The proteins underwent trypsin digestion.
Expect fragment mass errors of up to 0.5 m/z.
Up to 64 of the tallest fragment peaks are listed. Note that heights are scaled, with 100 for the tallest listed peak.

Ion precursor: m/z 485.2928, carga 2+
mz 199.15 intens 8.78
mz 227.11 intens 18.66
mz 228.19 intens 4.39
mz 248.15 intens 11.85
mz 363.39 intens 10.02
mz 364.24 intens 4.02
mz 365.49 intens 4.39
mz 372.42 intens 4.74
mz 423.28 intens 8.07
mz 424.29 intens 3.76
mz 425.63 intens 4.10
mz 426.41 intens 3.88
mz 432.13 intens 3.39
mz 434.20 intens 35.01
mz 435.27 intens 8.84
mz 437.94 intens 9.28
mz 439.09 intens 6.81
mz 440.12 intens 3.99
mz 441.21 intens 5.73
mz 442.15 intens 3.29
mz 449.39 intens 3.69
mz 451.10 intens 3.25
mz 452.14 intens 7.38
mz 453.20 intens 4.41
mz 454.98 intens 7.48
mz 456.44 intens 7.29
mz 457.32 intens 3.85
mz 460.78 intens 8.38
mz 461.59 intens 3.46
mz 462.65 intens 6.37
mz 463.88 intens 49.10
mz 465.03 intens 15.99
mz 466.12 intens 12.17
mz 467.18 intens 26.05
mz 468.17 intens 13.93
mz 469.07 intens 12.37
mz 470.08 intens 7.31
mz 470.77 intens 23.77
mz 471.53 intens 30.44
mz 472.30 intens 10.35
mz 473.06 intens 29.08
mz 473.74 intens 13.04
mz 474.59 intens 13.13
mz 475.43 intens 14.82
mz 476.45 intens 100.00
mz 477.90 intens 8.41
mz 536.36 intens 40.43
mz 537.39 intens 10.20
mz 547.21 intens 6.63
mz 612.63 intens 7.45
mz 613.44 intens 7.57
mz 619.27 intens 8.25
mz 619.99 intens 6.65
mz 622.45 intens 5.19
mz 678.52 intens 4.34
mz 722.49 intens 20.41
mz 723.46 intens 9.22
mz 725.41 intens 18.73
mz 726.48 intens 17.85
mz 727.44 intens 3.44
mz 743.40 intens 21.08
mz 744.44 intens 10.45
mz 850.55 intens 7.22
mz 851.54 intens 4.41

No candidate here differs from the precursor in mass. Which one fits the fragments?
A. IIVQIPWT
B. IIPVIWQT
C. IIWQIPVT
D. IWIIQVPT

The answer is B, IIPVIWQT.

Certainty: very strong, 98%
Assignments: a2+ (199.15) | b2+ (227.11) | y2+ (248.15) | b4+ (423.28) | y3+ (434.20) | y3+ M+1 (435.27) | parent-H2O++ (476.45) | b5+ (536.36) | b5+ M+1 (537.39) | y4+ (547.21) | b6+ (722.49) | b6+ M+1 (723.46) | y6-H2O+ (725.41) | y6+ (743.40) | y6+ M+1 (744.44) | b7+ (850.55) | b7+ M+1 (851.54)